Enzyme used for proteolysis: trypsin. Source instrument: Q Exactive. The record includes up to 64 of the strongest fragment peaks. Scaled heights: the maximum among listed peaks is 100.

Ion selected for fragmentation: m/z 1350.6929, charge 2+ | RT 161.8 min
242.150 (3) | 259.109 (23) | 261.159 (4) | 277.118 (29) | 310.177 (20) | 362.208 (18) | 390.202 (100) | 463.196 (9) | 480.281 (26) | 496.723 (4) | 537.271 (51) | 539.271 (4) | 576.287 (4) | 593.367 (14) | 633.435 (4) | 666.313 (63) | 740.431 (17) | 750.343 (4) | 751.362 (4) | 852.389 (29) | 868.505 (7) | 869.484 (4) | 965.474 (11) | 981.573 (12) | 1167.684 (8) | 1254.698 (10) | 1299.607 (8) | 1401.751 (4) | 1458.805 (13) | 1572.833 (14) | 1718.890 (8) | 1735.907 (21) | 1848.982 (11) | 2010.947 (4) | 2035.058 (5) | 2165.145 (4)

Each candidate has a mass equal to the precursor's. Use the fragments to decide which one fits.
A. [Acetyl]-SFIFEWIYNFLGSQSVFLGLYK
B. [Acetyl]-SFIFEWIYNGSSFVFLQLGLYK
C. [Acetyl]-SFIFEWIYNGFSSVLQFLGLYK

Option: C; peptide: [Acetyl]-SFIFEWIYNGFSSVLQFLGLYK.

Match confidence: 0.99
Interpreted peaks:
b3: 390.202
b5: 666.313
b4: 537.271
b6: 852.389
b2: 277.118
y4: 480.281
b2-H2O: 259.109
y15: 1735.907
y2: 310.177
a3: 362.208
y6: 740.431
y5: 593.367
y14: 1572.833
y13: 1458.805
y8: 981.573
b7: 965.474
y16: 1848.982
y11: 1254.698
internal FEW: 463.196
y15-NH3: 1718.890
y10: 1167.684
b10: 1299.607
y7: 868.505
y17: 2035.058
internal FI: 261.159
y12: 1401.751
internal LQ: 242.150